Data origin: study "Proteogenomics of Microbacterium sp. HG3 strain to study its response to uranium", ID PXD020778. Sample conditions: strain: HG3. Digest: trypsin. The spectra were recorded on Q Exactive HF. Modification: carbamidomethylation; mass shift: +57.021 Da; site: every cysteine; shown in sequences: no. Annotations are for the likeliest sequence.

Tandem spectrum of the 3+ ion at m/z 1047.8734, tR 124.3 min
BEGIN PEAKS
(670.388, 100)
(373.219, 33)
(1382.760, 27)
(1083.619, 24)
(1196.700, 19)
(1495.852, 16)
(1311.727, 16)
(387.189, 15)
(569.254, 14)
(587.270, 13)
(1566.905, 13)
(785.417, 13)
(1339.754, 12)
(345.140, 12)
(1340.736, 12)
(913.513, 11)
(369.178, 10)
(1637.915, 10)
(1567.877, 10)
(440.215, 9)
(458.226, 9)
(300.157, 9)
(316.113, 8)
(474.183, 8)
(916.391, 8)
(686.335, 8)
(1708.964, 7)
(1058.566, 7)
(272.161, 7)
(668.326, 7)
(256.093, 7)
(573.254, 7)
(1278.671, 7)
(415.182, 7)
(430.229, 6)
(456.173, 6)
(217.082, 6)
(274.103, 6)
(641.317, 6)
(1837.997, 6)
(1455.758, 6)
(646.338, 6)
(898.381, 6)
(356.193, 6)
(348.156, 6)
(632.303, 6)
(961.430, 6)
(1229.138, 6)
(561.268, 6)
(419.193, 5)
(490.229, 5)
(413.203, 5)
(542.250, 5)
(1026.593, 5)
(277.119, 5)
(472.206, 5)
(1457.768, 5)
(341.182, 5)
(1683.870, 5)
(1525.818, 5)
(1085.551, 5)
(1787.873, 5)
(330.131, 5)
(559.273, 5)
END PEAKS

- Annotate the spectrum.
  y3 +PTR = 373.219; y6 +PTV = 670.388; y7 +D = 785.417; y8 +K = 913.513; y9 +L = 1026.593; y10 +G = 1083.619; y11 +I = 1196.700; y12 +D = 1311.727; y13 +A = 1382.760; y14 +L = 1495.852; y15 +A = 1566.905; y16 +A = 1637.915; y17 +A = 1708.964; y18 +E = 1837.997; b3 +LGT = 272.161; b4 +D = 387.189; b5 +A = 458.226; b6 +E = 587.270; b7 +V = 686.335; b9 +DD = 916.391; y3-17 = 356.193; b4-18 = 369.178; b5-18 = 440.215; b6-18 = 569.254; b7-18 = 668.326; b9-18 = 898.381; a5 = 430.229; a6 = 559.273; internal TD = 217.082; internal GTD-18 = 256.093; internal GTD = 274.103; internal FE = 277.119; internal AEV = 300.157; internal DAE = 316.113; internal VDD = 330.131; internal KDP = 341.182; internal GTDA = 345.140; internal AFE = 348.156; internal DPTV = 413.203; internal DAEV = 415.182; internal AAFE = 419.193

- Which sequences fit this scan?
  LGTDAEVDDVAAFEAAALADIGLKDPTVPTR (99%)

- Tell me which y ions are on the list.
  y3, y6, y7, y8, y9, y10, y11, y12, y13, y14, y15, y16, y17 and y18.